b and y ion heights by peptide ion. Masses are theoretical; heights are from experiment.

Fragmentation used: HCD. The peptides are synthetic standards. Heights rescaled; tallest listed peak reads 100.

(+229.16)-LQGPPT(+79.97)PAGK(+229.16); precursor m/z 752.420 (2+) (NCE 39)
{343.254, 57} b1
{376.276, 24} y1
{433.297, 28} y2
{471.313, 60} b2
{488.757, 1} y7^2
{504.334, 10} y3
{528.334, 54} b3
{601.387, 100} y4
{625.387, 13} b4

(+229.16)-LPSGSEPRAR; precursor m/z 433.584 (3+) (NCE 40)
{175.119, 100} y1
{246.156, 7} y2
{250.159, 35} y4^2
{343.254, 31} b1
{386.707, 1} y7^2
{478.749, 20} y9^2
{499.310, 7} y4
{527.339, 2} b3
{562.817, 3} b9^2
{584.361, 8} b4
{628.353, 23} y5
{671.393, 5} b5
{859.438, 4} y8
{956.491, 2} y9

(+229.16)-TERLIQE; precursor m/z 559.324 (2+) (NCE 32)
{148.060, 8} y1
{276.119, 30} y2
{331.218, 8} b1
{365.226, 14} b4^2
{421.768, 25} b5^2
{460.260, 12} b2
{485.798, 100} b6^2
{616.362, 4} b3
{658.388, 12} y5
{787.431, 8} y6
{842.530, 9} b5

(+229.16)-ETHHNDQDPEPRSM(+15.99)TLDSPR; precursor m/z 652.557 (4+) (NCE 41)
{175.119, 25} y1
{272.172, 9} y2
{359.204, 100} y3
{367.693, 10} b4^2
{424.714, 25} b5^2
{460.260, 43} b2
{474.231, 8} y4
{482.228, 38} b6^2
{546.257, 13} b7^2
{587.315, 15} y5
{588.296, 24} y10^2
{597.319, 92} b3
{603.771, 53} b8^2
{652.817, 9} y11^2
{701.343, 22} y12^2
{716.818, 8} b10^2
{734.378, 13} b4

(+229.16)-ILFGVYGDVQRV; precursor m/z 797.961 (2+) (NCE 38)
{274.187, 8} y2
{343.254, 100} b1
{402.246, 35} y3
{456.338, 67} b2
{501.314, 89} y4
{603.407, 29} b3
{616.341, 3} y5
{660.428, 38} b4
{673.363, 8} y6
{739.422, 11} b11^2
{759.497, 44} b5
{836.426, 19} y7
{922.560, 13} b6
{935.495, 7} y8
{979.581, 4} b7
{992.516, 33} y9
{1094.608, 53} b8
{1139.584, 37} y10
{1193.677, 7} b9
{1252.668, 49} y11